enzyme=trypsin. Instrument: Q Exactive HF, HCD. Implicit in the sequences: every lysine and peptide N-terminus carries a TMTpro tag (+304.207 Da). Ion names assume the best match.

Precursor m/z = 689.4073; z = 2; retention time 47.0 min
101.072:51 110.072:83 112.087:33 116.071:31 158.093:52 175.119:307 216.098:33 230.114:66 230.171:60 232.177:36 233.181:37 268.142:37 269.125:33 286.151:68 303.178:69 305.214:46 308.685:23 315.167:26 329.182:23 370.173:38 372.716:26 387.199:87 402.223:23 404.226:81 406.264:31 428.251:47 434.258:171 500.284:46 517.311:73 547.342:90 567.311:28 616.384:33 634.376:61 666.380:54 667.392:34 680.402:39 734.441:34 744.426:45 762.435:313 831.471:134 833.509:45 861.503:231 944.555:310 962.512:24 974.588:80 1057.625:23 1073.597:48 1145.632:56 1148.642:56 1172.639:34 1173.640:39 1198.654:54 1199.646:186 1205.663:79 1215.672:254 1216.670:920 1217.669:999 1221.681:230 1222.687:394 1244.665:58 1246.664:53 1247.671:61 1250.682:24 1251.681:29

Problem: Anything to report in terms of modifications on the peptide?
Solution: None to report.

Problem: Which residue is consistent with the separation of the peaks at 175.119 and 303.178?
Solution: Peak-to-peak difference 128.059; matches glutamine (Q), residue mass 128.059.

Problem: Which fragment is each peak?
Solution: [(175.119, "y1 +R"), (303.178, "y2 +Q"), (404.226, "y3 +T"), (517.311, "y4 +L"), (616.384, "y5 +V"), (831.471, "y7 +SQ"), (944.555, "y8 +L"), (434.258, "b1 +E"), (547.342, "b2 +L"), (634.376, "b3 +S"), (762.435, "b4 +Q"), (861.503, "b5 +V"), (974.588, "b6 +L"), (158.093, "y1-17"), (286.151, "y2-17"), (387.199, "y3-17"), (500.284, "y4-17"), (1057.625, "b7-18"), (406.264, "a1"), (734.441, "a4"), (833.509, "a5"), (680.402, "parent-18^2+"), (315.167, "int SQV"), (329.182, "int LSQ"), (428.251, "int LSQV"), (101.072, "imm(Q)"), (112.087, "imm(R-17)"), (305.214, "intact tag")]

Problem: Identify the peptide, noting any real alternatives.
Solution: ELSQVLTQR (confident, 99%)

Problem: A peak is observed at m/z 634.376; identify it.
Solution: The identity of the m/z 634.376 peak is b3: the first 3 residues (ELS), charge 1+.

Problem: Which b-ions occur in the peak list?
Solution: b1, b2, b3, b4, b5 and b6.

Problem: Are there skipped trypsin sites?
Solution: None.

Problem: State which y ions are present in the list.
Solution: y1, y2, y3, y4, y5, y7 and y8.